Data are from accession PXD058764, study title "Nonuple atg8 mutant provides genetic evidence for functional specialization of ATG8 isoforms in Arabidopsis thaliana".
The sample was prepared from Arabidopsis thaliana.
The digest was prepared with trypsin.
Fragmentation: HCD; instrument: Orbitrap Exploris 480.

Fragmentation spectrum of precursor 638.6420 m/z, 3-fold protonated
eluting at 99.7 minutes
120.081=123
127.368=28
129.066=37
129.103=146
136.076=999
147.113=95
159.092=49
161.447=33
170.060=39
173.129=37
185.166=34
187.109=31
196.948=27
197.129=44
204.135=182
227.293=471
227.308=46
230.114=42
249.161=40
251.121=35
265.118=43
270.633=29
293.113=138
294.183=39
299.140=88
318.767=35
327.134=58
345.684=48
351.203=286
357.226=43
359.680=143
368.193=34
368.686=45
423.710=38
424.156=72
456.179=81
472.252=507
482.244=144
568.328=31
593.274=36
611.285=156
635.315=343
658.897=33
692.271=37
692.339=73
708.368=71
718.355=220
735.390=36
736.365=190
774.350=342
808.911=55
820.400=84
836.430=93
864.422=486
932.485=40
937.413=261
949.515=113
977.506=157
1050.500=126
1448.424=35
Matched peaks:
| m/z | ion |
|---|---|
| 120.081 | Imm-F |
| 129.103 | y1-H2O |
| 136.076 | Imm-Y |
| 147.113 | y1 |
| 187.109 | y2-NH3 |
| 204.135 | y2 |
| 230.114 | internal TQ |
| 265.118 | internal YT |
| 293.113 | internal YE |
| 299.140 | internal YY-CO |
| 327.134 | internal YY |
| 351.203 | y3 |
| 357.226 | b3 |
| 359.680 | b6-H2O 2+ |
| 368.686 | b6 2+ |
| 423.710 | b7-H2O 2+ |
| 424.156 | internal YEM |
| 456.179 | internal YYE |
| 472.252 | b4 |
| 482.244 | y4 |
| 593.274 | y5-H2O |
| 611.285 | y5 |
| 635.315 | b5 |
| 708.368 | a6 |
| 718.355 | b6-H2O |
| 736.365 | b6 |
| 774.350 | y6 |
| 836.430 | a7 |
| 864.422 | b7 |
| 937.413 | y7 |
| 949.515 | a8 |
| 977.506 | b8 |
| 1050.500 | y8 |
Peptide call: RTVDYTQLYYEMFGK
Estimated confidence: 99%
Modified residues: none | Elemental formula: C88H128N20O26S | Monoisotopic mass: 1912.9029 Da | Backbone bonds with an ion: 12 of 14 | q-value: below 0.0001 | Precursor neutral mass: 1912.904 Da | Residues whose order the peaks leave open: R1-V3